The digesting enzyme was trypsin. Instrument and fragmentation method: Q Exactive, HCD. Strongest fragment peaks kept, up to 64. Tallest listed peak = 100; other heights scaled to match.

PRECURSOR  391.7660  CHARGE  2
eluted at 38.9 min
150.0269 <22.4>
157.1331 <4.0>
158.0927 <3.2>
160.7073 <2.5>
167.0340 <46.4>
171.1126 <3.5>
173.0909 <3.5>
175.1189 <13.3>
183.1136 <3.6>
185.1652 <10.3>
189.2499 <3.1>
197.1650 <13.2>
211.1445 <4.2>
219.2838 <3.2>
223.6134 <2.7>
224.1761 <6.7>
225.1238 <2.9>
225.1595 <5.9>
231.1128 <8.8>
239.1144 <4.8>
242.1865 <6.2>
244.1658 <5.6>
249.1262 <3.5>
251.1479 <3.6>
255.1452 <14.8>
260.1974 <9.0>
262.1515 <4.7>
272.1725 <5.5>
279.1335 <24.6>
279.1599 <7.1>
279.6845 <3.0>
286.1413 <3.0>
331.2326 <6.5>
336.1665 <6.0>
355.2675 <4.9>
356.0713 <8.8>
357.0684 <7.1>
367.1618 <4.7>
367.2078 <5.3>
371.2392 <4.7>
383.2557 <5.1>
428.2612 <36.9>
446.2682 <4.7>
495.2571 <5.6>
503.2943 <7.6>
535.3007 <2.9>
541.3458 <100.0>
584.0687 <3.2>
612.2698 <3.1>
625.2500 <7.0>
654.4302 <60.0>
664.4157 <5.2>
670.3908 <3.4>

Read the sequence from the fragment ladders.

Precursor neutral mass is 781.517 Da (m/z 391.7660, charge state 2+).

y ladder, read from the C-terminal end, beginning with water plus a proton (19.018):
y1 175.1189: +156.1011 = R
y2 272.1725: +97.0536 = P
y3 371.2392: +99.0667 = V
y4 428.2612: +57.0220 = G
y5 541.3458: +113.0846 = L/I
y6 654.4302: +113.0844 = L/I
The gap from the last y ion to the whole peptide (MH+) is 128.09, which corresponds to K

b series | from N-terminus | start H+ (1.007):
b2 242.1865: +241.1792 = possibly K + L/I (order not shown)
b3 355.2675: +113.0810 = L/I

Result: KLLGVPR, 781.517 Da (calculated). Caveat: nothing in these steps tells L from I.

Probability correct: 0.99
Peak assignments: {"158.0927": "y_1-17", "171.1126": "LG internal", "175.1189": "y_1", "224.1761": "b_2-18", "225.1595": "b_2-17", "242.1865": "b_2", "255.1452": "y_2-17", "272.1725": "y_2", "355.2675": "b_3", "371.2392": "y_3", "383.2557": "prec-17^2", "428.2612": "y_4", "541.3458": "y_5", "654.4302": "y_6"}